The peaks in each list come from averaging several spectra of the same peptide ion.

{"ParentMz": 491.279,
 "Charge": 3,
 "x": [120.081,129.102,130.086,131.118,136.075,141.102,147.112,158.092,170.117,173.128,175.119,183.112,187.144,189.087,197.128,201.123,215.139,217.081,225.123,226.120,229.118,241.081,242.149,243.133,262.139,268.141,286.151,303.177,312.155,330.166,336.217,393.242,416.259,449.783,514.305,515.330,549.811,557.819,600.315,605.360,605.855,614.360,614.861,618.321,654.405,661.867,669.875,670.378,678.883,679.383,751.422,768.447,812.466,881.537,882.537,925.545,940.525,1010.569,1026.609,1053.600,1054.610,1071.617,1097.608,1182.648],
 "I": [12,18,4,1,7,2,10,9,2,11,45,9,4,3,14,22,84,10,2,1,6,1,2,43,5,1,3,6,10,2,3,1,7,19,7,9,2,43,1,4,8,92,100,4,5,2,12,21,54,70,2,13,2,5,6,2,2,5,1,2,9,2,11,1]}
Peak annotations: 175.119: y1+, 303.177: y2+, 416.259: y3+, 614.861: y10++, 679.383: y11++, 158.092: y1-NH3+, 286.151: y2-NH3+, 881.537: y7-H2O+, 882.537: y7-NH3+, 1097.608: y9-H2O+, 549.811: y9-NH3++, 605.855: y10-H2O++, 670.378: y11-H2O++, 312.155: EIS-H2O internal, 330.166: EIS internal
Best hit: NEISELTRLIQR (confidence 0.90)
Modified residues: none; Formula: C62H110N20O21; Monoisotopic mass: 1470.8154 Da

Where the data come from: The material is from Homo sapiens. The fragmentation method was HCD.